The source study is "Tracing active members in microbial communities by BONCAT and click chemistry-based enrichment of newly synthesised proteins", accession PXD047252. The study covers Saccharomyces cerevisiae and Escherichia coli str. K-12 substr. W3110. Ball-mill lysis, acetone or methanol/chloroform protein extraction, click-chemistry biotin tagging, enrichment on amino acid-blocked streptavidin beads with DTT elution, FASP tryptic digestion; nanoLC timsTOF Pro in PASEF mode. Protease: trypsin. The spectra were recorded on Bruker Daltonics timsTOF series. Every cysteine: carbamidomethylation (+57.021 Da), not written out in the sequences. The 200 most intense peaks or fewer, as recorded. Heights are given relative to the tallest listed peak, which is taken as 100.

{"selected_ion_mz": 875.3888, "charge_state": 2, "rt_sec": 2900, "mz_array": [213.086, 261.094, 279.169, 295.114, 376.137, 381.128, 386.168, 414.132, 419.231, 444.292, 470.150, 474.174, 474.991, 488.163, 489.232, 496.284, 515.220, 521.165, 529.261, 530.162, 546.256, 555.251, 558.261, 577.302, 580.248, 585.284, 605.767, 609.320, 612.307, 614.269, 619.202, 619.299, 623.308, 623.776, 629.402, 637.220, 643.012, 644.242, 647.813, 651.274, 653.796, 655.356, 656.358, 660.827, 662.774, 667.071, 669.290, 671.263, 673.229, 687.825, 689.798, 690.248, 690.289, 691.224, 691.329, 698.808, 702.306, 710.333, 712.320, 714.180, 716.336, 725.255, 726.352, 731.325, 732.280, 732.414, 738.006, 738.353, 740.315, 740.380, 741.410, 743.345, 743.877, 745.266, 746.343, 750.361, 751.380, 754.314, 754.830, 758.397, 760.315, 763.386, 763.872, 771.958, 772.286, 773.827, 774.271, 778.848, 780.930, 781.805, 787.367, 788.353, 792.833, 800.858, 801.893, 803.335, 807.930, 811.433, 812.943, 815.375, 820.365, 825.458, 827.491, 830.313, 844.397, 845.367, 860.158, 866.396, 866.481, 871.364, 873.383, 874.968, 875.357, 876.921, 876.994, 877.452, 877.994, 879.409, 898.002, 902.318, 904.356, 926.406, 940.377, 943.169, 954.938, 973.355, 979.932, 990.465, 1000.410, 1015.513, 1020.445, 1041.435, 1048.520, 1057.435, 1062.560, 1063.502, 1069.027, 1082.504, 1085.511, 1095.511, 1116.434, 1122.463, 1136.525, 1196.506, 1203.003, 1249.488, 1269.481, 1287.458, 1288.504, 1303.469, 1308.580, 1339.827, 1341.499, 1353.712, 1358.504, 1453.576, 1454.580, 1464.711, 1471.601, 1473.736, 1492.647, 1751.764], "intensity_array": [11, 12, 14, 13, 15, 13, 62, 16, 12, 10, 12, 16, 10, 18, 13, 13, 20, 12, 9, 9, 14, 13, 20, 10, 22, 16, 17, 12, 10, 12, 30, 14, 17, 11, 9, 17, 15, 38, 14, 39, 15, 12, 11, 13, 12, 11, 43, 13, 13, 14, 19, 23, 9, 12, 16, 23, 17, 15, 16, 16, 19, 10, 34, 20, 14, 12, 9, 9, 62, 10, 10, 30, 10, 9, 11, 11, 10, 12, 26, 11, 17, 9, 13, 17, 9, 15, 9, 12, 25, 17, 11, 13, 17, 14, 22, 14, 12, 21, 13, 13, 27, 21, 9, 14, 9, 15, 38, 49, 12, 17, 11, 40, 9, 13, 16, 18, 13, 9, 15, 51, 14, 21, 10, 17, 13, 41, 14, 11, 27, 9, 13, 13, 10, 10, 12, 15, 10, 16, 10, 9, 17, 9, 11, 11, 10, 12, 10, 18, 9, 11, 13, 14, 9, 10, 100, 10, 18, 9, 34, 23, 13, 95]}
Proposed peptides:
#1 AEGQPDAAMEDGDALIF: 0.99
Modified residues: none
Explained intensity: 20%
Backbone bonds with an ion: 9 of 16
From protein: 2,3-bisphosphoglycerate-independent phosphoglycerate mutase (gpmI, Q8XDE9)
Precursor neutral mass: 1748.763 Da
Specificity: one end was not made by the enzyme
Order not shown by the fragments: A1-G3, P5-A7, D11-D13, I16-F17
Ion assignments: y(2) (279.169); b(4) (386.168); b(7)-H2O (651.274); b(7) (669.290); a(8) (712.320); b(8) (740.315); y(7) (750.361); precursor-H2O 2+ (866.396); b(9) (871.364); y(8) (879.409); b(10) (1000.410); b(13)-H2O (1269.481); b(13) (1287.458); b(14)-NH3 (1341.499); b(14) (1358.504); b(15)-H2O (1453.576); b(15)-NH3 (1454.580); b(15) (1471.601); y(14) (1492.647)